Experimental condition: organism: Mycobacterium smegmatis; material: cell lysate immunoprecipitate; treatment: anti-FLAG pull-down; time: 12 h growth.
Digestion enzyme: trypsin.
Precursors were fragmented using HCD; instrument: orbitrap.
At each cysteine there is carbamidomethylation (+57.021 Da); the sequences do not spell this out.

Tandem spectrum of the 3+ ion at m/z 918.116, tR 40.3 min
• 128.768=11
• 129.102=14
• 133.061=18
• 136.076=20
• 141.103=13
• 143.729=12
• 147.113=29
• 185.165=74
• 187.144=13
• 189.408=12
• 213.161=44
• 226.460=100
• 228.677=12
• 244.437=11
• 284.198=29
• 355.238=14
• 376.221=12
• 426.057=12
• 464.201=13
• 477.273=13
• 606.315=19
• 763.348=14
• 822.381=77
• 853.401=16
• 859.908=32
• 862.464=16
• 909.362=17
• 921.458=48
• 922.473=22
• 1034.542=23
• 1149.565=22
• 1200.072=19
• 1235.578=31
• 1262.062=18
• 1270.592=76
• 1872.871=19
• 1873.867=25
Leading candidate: IVAAATESHPAFSASYDLVTDETGATK
Certainty: strong
Modifications: none
Calculated mass: 2751.3239 Da
Explained intensity: 61%
Bond coverage: 12 of 26
Residues the ladder does not order: I1-V2, A5-H9, P10-Y16, T20-D21, G24-T26
Peak labels:
129.10 → y1-H2O
136.08 → imm(Y)
147.11 → y1
185.17 → a2
213.16 → b2
284.20 → b3
355.24 → b4
376.22 → y4
477.27 → y5
606.32 → y6
822.38 → y8
859.91 → b17++
921.46 → y9
1034.54 → y10
1149.57 → y11
1270.59 → y25++
1872.87 → y18
1873.87 → y18 isotope